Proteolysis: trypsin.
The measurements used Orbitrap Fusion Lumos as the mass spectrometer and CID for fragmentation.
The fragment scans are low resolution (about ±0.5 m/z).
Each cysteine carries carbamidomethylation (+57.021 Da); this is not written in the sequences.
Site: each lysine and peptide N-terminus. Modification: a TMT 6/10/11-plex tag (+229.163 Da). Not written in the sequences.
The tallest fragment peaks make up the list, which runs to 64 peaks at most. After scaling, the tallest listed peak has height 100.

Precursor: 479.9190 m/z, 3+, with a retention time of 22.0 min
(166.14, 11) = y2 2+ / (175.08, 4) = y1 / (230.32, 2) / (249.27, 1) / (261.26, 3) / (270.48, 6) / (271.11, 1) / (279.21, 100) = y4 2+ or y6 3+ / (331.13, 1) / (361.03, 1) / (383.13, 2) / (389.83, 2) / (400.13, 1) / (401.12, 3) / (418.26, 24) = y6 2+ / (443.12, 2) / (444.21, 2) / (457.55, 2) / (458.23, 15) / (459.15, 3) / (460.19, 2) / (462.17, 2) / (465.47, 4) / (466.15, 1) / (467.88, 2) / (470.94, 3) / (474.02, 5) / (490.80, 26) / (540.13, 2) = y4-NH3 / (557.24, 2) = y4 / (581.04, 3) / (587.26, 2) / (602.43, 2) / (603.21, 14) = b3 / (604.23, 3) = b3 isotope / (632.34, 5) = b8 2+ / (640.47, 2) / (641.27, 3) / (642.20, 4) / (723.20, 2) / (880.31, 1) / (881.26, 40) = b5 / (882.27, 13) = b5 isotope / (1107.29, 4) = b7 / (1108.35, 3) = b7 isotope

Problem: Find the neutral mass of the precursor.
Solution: That works out to 1436.735 Da: (m/z − 1.00728) × 3.

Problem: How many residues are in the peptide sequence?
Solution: 9 residues.

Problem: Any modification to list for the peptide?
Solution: The answer is no.

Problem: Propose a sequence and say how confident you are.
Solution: MIEYDPERR
Chance of being right: 99%
Other candidates: none found

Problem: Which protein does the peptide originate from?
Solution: H/ACA ribonucleoprotein complex subunit DKC1 (DKC1, O60832), residues 204 to 212.

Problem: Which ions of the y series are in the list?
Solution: y1, y2, y4 and y6.

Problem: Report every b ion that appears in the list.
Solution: b3, b5, b7 and b8.

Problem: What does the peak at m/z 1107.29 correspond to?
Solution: The annotation at m/z 1107.29 is b7, which stands for the first 7 residues (MIEYDPE), charge 1+.